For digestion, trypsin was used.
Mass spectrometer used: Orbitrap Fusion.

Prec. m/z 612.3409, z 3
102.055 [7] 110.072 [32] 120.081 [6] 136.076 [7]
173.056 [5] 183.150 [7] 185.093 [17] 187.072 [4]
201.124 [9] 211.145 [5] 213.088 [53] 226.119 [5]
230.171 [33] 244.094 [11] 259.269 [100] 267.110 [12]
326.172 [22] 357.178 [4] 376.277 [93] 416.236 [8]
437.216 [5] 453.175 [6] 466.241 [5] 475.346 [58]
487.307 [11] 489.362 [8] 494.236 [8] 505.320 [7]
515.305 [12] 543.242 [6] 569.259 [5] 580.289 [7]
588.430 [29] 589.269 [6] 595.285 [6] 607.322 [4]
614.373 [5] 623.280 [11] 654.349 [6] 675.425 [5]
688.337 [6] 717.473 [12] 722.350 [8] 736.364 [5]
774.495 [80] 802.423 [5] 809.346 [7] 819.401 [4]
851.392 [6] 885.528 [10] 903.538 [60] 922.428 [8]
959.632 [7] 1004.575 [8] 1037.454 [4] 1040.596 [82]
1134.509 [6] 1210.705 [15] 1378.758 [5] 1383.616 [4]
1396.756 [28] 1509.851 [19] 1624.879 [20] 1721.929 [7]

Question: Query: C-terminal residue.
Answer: K, that is, lysine.

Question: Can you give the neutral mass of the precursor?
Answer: 1834.001 Da, the result of (m/z minus 1.00728) times 3.

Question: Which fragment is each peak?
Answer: 376.277 [y1 +K[TMT6plex]] | 475.346 [y2 +V] | 588.430 [y3 +I] | 717.473 [y4 +E] | 774.495 [y5 +G] | 903.538 [y6 +E] | 1040.596 [y7 +H] | 1210.705 [y9 +GI] | 1396.756 [y11 +GE] | 1509.851 [y12 +I] | 1624.879 [y13 +D] | 1721.929 [y14 +P] | 211.145 [b2 +LP] | 326.172 [b3 +D] | 885.528 [y6-H2O] | 1378.758 [y11-H2O] | 183.150 [a2] | 185.093 [internal PD-CO] | 187.072 [internal GE] | 213.088 [internal PD] | 244.094 [internal GEG] | 267.110 [internal HE] | 357.178 [internal IGEG] | 437.216 [internal EGIH] | 453.175 [internal HEGE] | 569.259 [internal PDIGEG] | 102.055 [imm. E] | 110.072 [imm. H] | 230.171 [intact tag]

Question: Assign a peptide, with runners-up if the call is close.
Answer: LPDIGEGIHEGEIVK[TMT6plex], confident

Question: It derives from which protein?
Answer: Dihydrolipoyllysine-residue acetyltransferase component of pyruvate dehydrogenase complex (pdhC, P21883), residues 7 to 21.

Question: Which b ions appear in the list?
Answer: b2 and b3.